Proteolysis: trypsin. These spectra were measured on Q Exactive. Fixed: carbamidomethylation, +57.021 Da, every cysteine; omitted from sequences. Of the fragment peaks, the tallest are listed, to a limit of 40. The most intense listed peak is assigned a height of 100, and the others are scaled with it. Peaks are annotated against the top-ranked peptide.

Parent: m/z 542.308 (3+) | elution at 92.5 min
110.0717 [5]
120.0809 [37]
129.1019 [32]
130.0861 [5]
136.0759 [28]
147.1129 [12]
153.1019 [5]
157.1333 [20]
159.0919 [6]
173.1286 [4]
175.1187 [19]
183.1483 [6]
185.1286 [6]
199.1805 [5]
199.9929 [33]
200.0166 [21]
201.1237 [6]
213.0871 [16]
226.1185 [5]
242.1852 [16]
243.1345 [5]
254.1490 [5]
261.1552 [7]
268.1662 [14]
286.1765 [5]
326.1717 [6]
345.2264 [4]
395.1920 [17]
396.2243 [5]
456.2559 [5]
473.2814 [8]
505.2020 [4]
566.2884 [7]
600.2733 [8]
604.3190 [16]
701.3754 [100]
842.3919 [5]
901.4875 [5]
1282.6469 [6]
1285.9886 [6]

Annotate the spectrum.
ion	m/z
y1 +R	175.12
y3 +LG	345.23
y4 +Q	473.28
y5 +M	604.32
y6 +P	701.38
y8 +SI	901.49
b2 +AI	185.13
b3 +T	286.18
y4-17	456.26
b3-18	268.17
a2	157.13
int LPD	326.17

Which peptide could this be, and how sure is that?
{"AITLPDLSIPMQLGR": "very strong, 99%"}

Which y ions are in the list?
y1, y3, y4, y5, y6 and y8.

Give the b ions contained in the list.
b2 and b3.

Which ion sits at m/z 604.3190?
m/z 604.3190 is identified as y5, representing the last 5 residues (MQLGR), charge 1+.

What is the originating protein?
Phenoloxidase subunit A3 (406155, A0A8U1BYZ9), residues 64 to 78.